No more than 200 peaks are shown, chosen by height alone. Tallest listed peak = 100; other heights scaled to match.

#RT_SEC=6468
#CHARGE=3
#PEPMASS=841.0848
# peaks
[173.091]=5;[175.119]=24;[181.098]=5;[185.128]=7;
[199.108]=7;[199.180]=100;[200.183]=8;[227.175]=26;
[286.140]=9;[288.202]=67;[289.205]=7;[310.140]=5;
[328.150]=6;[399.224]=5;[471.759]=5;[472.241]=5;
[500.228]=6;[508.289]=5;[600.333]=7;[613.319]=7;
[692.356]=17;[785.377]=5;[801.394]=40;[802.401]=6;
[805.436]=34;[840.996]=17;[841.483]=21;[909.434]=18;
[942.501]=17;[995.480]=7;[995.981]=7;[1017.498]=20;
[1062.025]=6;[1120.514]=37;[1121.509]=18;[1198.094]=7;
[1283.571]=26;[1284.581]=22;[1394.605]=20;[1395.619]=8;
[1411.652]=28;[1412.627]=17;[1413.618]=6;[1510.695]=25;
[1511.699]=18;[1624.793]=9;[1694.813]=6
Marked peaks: 175.119 (y1), 288.202 (y2), 801.394 (y6), 1120.514 (y9), 1283.571 (y10), 1411.652 (y11), 1510.695 (y12), 1694.813 (y14), 1062.025 (y18^2), 227.175 (b2), 399.224 (b4), 1394.605 (y11-NH3), 199.180 (a2), 173.091 (int(TA)), 181.098 (int(PT-H2O)), 185.128 (int(AL)), 199.108 (int(PT)), 286.140 (int(IGD)), 310.140 (int(PTE-H2O)), 328.150 (int(PTE)), 613.319 (int(PTETAL)), 200.183 (a2 13C), 289.205 (y2 13C), 802.401 (y6 13C), 1121.509 (y9 13C), 1284.581 (y10 13C), 1395.619 (y11-NH3 13C), 1511.699 (y12 13C)
What it could be:
1) LIGDPTETALVQYGFDHNFDIR (prob. 0.90)
Chemical formula: C114H169N29O36
Explained intensity: 70%
Protein: P-type Ca(2+) transporter (IGS65_004415, A0AAX1K4V7)
Protein positions: 388-409
Taxon: Streptococcus mutans
Order not shown by the fragments: G3-D4, P5-T8, A9-L10, G14-D16, H17-D20

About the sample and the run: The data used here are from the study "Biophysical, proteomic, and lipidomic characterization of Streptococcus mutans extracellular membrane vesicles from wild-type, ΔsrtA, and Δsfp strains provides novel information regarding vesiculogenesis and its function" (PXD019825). Species of origin: Streptococcus mutans serotype C. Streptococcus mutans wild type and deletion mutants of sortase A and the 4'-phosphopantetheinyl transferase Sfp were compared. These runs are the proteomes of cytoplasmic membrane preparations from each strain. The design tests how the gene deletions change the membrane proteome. Sample details: material: cytoplasmic membrane; medium: Terleckyj defined medium; genotype: srtA deletion. Digested with trypsin. Data were collected on Q Exactive HF.